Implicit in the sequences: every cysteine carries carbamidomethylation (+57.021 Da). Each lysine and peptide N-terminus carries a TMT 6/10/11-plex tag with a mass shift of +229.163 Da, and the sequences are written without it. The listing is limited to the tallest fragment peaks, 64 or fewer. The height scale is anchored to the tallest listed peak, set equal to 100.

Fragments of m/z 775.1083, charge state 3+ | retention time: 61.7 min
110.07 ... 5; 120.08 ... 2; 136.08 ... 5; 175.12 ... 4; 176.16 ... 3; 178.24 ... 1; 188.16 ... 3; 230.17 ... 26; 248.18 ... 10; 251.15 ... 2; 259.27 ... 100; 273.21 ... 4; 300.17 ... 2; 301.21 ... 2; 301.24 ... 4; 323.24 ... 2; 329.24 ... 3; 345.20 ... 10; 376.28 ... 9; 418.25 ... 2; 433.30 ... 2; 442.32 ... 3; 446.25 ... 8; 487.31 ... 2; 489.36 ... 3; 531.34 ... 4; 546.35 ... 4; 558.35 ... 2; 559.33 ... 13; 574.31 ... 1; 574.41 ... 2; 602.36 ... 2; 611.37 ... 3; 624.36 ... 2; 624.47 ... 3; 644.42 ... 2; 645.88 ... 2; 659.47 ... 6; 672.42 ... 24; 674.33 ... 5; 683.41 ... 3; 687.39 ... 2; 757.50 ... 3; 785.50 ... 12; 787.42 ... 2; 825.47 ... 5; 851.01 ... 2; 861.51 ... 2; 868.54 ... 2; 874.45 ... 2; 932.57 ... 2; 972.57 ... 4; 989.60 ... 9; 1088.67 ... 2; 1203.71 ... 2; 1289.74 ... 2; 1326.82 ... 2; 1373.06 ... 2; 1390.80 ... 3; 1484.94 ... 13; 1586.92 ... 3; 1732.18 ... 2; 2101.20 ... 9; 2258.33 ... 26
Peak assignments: 175.12 is y1; 323.24 is y3(2+); 932.57 is y6; 989.60 is y7; 1088.67 is y8; 1289.74 is y10; 1390.80 is y11; 345.20 is b1; 446.25 is b2; 559.33 is b3; 672.42 is b4; 785.50 is b5; 972.57 is y7-NH3; 687.39 is y11-NH3(2+); 1586.92 is y13-CH4SO; 868.54 is b6-CH4SO; 418.25 is a2; 531.34 is a3; 644.42 is a4; 757.50 is a5; 230.17 is intact tag
Plausible peptides:
  N[+0.9840]TILIM[+15.9949]TSNVGASELKR at M+1 (strong)
Chemical formula: C94[13C]8H178N24[15N]2O32S
Theoretical neutral mass: 2321.3030 Da
Matched intensity: 34%
Bonds covered: 12 of 16
Protein match: Negative regulator of genetic competence ClpC/MecB (clpC, P37571)
Residues: 651-667
Observed mass: 2322.303 Da (M+1 peak)
Residues whose order the peaks leave open: S8-N9, A12-E14, L15-K16

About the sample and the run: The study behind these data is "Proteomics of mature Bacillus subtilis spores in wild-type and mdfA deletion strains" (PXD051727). The sample was taken from Bacillus subtilis PY79. Sample conditions: strain: PY79; material: mature spores; extract: high pH reversed-phase peptide fraction; fraction: 5. Digestion of the proteins employed trypsin. Data acquired on Orbitrap Fusion.